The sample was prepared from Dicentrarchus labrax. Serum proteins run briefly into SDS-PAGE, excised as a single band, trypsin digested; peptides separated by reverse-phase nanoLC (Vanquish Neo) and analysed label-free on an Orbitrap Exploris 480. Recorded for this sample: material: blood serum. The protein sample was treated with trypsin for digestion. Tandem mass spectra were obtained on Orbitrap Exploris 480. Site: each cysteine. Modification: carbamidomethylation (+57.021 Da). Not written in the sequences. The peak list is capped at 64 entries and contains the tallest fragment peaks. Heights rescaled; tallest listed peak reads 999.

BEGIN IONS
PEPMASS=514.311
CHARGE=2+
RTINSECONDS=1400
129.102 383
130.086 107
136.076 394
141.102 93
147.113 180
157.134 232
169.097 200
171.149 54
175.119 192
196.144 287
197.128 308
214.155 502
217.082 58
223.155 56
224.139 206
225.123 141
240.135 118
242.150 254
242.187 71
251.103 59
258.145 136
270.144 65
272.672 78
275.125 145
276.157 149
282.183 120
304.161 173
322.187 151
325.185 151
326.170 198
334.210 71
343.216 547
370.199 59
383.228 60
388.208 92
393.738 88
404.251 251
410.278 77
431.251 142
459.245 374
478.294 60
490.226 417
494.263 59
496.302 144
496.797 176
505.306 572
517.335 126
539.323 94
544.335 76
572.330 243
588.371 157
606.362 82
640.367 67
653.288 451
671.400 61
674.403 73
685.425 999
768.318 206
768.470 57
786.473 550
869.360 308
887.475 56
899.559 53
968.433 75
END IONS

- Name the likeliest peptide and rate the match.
    QLTPAIKEK - confident, 99%

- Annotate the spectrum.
  - 129.102: y1-H2O
- 130.086: y1-NH3
- 141.102: int PA-CO
- 147.113: y1
- 169.097: int PA
- 214.155: a2
- 224.139: b2-H2O
- 225.123: b2-NH3
- 242.150: b2
- 242.187: int IK
- 258.145: y2-H2O
- 270.144: int TPA
- 276.157: y2
- 282.183: int PAI
- 325.185: b3-H2O
- 326.170: b3-NH3
- 334.210: y6-H2O^2+
- 343.216: y6^2+
- 383.228: int LTPA
- 393.738: y7^2+
- 404.251: y3
- 410.278: int PAIK
- 494.263: b5-NH3
- 505.306: p-H2O^2+
- 517.335: y4
- 539.323: int PAIKE
- 588.371: y5
- 606.362: b6-H2O
- 685.425: y6
- 786.473: y7
- 899.559: y8

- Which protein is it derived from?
  Alpha-2-macroglobulin (LOC127362163, A0A8P4KEH9), residues 1013 to 1021; the same sequence is also encoded elsewhere (other genes: 12).

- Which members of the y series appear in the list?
  y1, y2, y3, y4, y5, y6, y7 and y8.

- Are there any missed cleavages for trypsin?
  n = 1; after K7.

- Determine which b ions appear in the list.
  b2.